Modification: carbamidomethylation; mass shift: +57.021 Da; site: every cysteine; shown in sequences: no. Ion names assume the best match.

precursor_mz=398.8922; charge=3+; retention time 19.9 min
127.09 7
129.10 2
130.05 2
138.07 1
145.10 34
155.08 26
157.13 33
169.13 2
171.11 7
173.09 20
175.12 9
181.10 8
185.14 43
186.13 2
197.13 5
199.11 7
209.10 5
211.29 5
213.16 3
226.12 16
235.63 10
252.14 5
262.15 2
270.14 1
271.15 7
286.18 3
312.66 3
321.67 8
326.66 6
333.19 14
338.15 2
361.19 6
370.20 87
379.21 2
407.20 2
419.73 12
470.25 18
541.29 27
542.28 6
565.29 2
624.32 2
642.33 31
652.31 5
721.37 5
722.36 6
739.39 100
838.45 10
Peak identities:
| m/z | ion |
|---|---|
| 175.12 | y1 |
| 262.15 | y2 |
| 333.19 | y3 |
| 470.25 | y4 |
| 235.63 | y4^2 |
| 541.29 | y5 |
| 271.15 | y5^2 |
| 642.33 | y6 |
| 321.67 | y6^2 |
| 739.39 | y7 |
| 370.20 | y7^2 |
| 838.45 | y8 |
| 419.73 | y8^2 |
| 173.09 | b2 |
| 624.32 | y6-H2O |
| 312.66 | y6-H2O^2 |
| 721.37 | y7-H2O |
| 722.36 | y7-NH3 |
| 361.19 | y7-H2O^2 |
| 155.08 | b2-H2O |
| 226.12 | b3-H2O |
| 145.10 | a2 |
| 169.13 | int(VP-CO) |
| 171.11 | int(PT-CO) |
| 181.10 | int(PT-H2O) |
| 197.13 | int(VP) |
| 199.11 | int(PT) |
| 209.10 | int(AH) |
| 213.16 | int(IV) |
| 252.14 | int(PTA-H2O) |
| 270.14 | int(PTA) |
| 286.18 | int(TAI) |
| 407.20 | int(PTAH) |
Best candidate: ATAIVPTAHASR
Confidence in the match: 0.99
Other candidates: nothing close
PTMs: none
Cleavages seen: 9 of 11
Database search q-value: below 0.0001
Protein: DUF2218 domain-containing protein (BruAb1_1279, Q57CL8)
Position in protein: 4-15
Species: Brucella abortus
Precursor neutral mass: 1193.655 Da

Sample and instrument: Sample from Brucella abortus. The sample: strain: 104-M; material: cells. The digestion used trypsin. Spectra from Q Exactive.